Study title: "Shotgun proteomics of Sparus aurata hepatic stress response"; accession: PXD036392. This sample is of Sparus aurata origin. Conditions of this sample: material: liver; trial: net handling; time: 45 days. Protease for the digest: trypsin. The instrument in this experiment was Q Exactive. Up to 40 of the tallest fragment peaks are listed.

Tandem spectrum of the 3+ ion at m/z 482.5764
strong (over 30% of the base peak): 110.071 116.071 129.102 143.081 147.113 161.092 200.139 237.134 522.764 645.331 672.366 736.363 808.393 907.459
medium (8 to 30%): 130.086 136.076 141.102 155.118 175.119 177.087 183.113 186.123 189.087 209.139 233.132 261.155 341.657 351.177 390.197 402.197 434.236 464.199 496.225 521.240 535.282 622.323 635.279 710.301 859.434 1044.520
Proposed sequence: STNVHVYSRPGASA - secure
Modified residues: none | Molecular formula: C61H96N20O21 | Monoisotopic mass: 1444.7059 Da | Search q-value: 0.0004 | Protein: Catalase (CAT, M9P0A8) | Protein positions: 509-522 | Taxon: Sparus aurata | Peptide ends: one end was not made by the enzyme | Residues the ladder does not order: S1-T2, N3-V4, S8-R9, P10-A12, S13-A14
Fragment annotation:
- imm H, 110.071
- imm Y, 136.076
- a2, 161.092
- y2, 177.087
- b2, 189.087
- internal NVH, 351.177
- b4, 402.197
- b9^2, 522.764
- y7, 645.331
- y8, 808.393
- y9, 907.459
- b9, 1044.520